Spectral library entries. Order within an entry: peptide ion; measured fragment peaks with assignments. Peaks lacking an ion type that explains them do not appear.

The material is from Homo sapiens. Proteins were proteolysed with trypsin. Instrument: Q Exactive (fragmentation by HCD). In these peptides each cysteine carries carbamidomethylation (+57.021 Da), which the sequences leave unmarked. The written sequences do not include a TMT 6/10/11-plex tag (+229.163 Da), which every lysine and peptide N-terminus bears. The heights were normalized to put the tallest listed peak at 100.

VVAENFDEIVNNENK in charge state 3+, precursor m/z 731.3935
120.081		55 (immonium F)
230.170		100 (tag ion)
245.077		18 (internal DE)
263.102		13 (internal FD)
301.244		11 (a1)
329.238		30 (b1)
376.276		60 (y1)
428.307		45 (b2)
473.292		7 (y2-NH3)
490.319		49 (y2)
499.344		48 (b3)
600.393		10 (a4)
601.351		10 (y3-H2O)
619.360		17 (y3)
628.387		52 (b4)
714.431		8 (a5)
716.381		6 (y4-NH3)
733.404		21 (y4)
742.430		81 (b5)
830.420		20 (y5-NH3)
847.448		36 (y5)
861.500		7 (a6)
889.499		18 (b6)
929.490		9 (y6-NH3)
946.513		18 (y6)
1004.525		48 (b7)
1105.576		12 (a8)
1133.568		71 (b8)
1246.651		8 (b9)
Estimated confidence: near certain

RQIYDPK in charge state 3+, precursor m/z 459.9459
136.076		29 (immonium Y)
193.640		6 (b1^2)
230.170		65 (tag ion)
237.168		10 (y2^2)
257.668		9 (b2^2)
314.210		7 (b3^2)
376.276		62 (y1)
386.274		10 (b1)
395.742		8 (b4^2)
453.255		70 (b5^2)
473.328		100 (y2)
497.304		33 (b2-NH3)
610.388		21 (b3-NH3)
888.478		8 (b5-NH3)
905.506		15 (b5)
Estimated confidence: near certain